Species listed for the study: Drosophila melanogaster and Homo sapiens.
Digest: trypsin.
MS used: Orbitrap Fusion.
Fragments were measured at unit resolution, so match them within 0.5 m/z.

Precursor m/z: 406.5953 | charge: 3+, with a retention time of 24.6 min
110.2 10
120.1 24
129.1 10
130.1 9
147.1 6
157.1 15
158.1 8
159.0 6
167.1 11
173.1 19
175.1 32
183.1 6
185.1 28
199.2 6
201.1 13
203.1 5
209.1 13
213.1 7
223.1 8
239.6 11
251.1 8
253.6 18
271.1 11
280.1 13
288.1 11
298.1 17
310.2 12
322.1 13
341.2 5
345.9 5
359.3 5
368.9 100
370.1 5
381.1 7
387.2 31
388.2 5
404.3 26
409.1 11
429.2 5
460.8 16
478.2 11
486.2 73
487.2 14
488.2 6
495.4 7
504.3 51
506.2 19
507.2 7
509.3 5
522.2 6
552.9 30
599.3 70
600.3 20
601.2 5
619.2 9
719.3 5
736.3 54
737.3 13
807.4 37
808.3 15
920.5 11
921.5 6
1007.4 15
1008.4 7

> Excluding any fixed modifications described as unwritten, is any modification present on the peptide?
The answer is no.

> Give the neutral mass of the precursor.
A neutral mass of 1216.764 Da follows from (m/z − 1.00728) × 3.

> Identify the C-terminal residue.
That is arginine (R).

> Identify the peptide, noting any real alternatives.
- IPSLAHLVVLR (99%)

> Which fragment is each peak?
y1 at 175.1, y2 at 288.1, y3 at 387.2, y4 at 486.2, y5 at 599.3, y6 at 736.3, y6++ at 368.9, y7 at 807.4, y7++ at 404.3, y8 at 920.5, y8++ at 460.8, y9 at 1007.4, y9++ at 504.3, y10++ at 552.9, b3 at 298.1, b6 at 619.2, b6++ at 310.2, b10++ at 522.2, y2-NH3 at 271.1, y3-NH3 at 370.1, y9-H2O++ at 495.4, b3-H2O at 280.1, a2 at 183.1, y3 iso1 at 388.2, y4 iso1 at 487.2, y5 iso1 at 600.3, y6 iso1 at 737.3, y7 iso1 at 808.3, y8 iso1 at 921.5, y9 iso1 at 1008.4